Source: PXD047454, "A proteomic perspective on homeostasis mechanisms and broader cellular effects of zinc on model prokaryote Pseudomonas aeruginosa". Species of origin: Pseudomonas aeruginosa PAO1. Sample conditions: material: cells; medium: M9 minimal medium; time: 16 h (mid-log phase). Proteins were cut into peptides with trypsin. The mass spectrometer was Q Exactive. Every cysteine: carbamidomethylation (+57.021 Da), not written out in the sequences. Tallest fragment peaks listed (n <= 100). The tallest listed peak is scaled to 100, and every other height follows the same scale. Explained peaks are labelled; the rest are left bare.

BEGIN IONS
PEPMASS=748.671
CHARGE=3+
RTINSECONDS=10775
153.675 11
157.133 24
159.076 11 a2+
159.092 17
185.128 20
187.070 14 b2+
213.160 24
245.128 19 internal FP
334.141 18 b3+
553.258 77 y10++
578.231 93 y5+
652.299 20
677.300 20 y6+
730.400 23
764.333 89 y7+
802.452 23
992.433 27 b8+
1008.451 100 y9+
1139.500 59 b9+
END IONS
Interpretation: DAFMLHYNFPPFSVGECGR (confidence 90%)
Mods: only the fixed ones
Elemental formula: C102H142N26O28S2
Calculated mass: 2242.9928 Da
Intensity explained: 76%
Backbone bonds with an ion: 8 of 18
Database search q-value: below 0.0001
Source protein: Polyribonucleotide nucleotidyltransferase (pnp, Q9HV59)
Position in protein: 375-393
Organism: Pseudomonas aeruginosa
Order not shown by the fragments: D1-A2, M4-N8, P11-F12, G15-R19